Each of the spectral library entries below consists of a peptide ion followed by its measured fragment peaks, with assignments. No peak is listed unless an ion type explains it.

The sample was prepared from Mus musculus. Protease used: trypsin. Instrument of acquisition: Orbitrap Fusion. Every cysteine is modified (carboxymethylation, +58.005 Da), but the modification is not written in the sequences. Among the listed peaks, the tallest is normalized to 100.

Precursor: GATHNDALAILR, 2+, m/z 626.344
175.120 ... 24 y1;
211.121 ... 5 internal TH-CO;
221.106 ... 5 internal TH-H2O;
239.116 ... 13 internal TH;
252.111 ... 7 internal HN;
271.178 ... 5 y2-NH3;
288.206 ... 7 y2;
339.180 ... 12 a4;
349.164 ... 7 b4-H2O;
367.176 ... 10 b4;
472.329 ... 13 y4;
481.221 ... 6 b5;
503.286 ... 5 y9-NH3^2;
511.796 ... 62 y9^2;
553.316 ... 6 y10-H2O^2;
553.812 ... 9 y10-NH3^2;
562.319 ... 22 y10^2;
585.413 ... 12 y5;
596.246 ... 5 b6;
617.342 ... 16 precursor-H2O^2;
617.838 ... 24 precursor-NH3^2;
656.451 ... 27 y6;
667.289 ... 6 b7;
771.478 ... 40 y7;
851.411 ... 8 b9;
868.489 ... 6 y8-NH3;
885.521 ... 100 y8;
1022.585 ... 14 y9
Posterior probability: 0.99

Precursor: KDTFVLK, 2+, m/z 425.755
101.108 ... 5 a1;
120.081 ... 23 F immonium;
129.103 ... 100 y1-H2O;
130.087 ... 55 y1-NH3;
147.114 ... 63 y1;
226.120 ... 14 b2-H2O;
227.104 ... 8 b2-NH3;
242.188 ... 6 y2-H2O;
244.131 ... 16 b2;
249.125 ... 15 internal TF;
260.199 ... 35 y2;
328.154 ... 5 b3-NH3;
345.182 ... 4 b3;
346.143 ... 32 internal DTF-H2O;
348.195 ... 11 internal TFV;
359.269 ... 11 y3;
364.154 ... 27 internal DTF;
417.246 ... 14 precursor-NH3^2;
463.223 ... 19 internal DTFV;
475.225 ... 12 b4-NH3;
492.250 ... 7 b4;
506.341 ... 6 y4;
563.325 ... 9 a5;
591.319 ... 13 b5;
607.387 ... 18 y5;
704.399 ... 9 b6;
722.416 ... 36 y6
Posterior probability: 0.99

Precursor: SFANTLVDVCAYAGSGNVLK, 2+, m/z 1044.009
207.114 ... 16 a2;
235.109 ... 19 b2;
260.198 ... 9 y2;
420.195 ... 8 b4;
503.232 ... 21 b5-H2O;
521.243 ... 12 b5;
616.315 ... 21 b6-H2O;
617.305 ... 13 b6-NH3;
634.321 ... 9 b6;
674.390 ... 31 y7;
715.385 ... 10 b7-H2O;
716.373 ... 20 b7-NH3;
733.395 ... 8 b7;
745.429 ... 33 y8;
908.493 ... 21 y9;
930.455 ... 10 b9-NH3;
979.527 ... 20 y10;
1140.548 ... 77 y11;
1239.610 ... 34 y12;
1354.641 ... 100 y13;
1453.712 ... 67 y14;
1566.791 ... 24 y15
Posterior probability: 0.99

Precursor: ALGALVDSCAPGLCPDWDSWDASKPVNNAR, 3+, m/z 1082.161
157.134 ... 4 a2;
185.129 ... 4 b2;
242.151 ... 19 b3;
268.167 ... 6 internal PGL;
285.193 ... 8 a4;
313.188 ... 24 b4;
341.220 ... 4 internal GALV;
355.236 ... 3 internal LGAL;
398.279 ... 10 a5;
412.257 ... 9 internal SKPV;
426.274 ... 16 b5;
429.183 ... 4 internal PGLC;
497.347 ... 5 a6;
525.342 ... 7 b6;
640.368 ... 4 b7;
641.263 ... 6 internal PGLCPD;
670.368 ... 36 y6;
798.463 ... 5 y7;
885.494 ... 8 y8;
929.436 ... 13 y16^2;
929.938 ... 20 y16^2 M+1;
941.438 ... 3 b10-H2O;
956.535 ... 14 y9;
959.446 ... 3 b10;
1001.426 ... 3 y17-NH3^2;
1009.947 ... 7 y17^2;
1010.444 ... 17 y17^2 M+1;
1071.562 ... 7 y10;
1095.504 ... 9 b12-H2O;
1135.017 ... 7 y20-NH3^2;
1143.523 ... 54 y20^2;
1144.023 ... 100 y20^2 M+1;
1179.041 ... 13 y21^2;
1259.565 ... 5 y22^2;
1303.053 ... 5 y23^2;
1344.673 ... 14 y12;
1360.581 ... 10 y24^2;
1361.083 ... 24 y24^2 M+1;
1459.691 ... 4 y13;
1645.776 ... 7 y14;
1646.780 ... 7 y14 M+1;
1857.853 ... 6 y16;
1858.867 ... 10 y16 M+1
Posterior probability: 0.99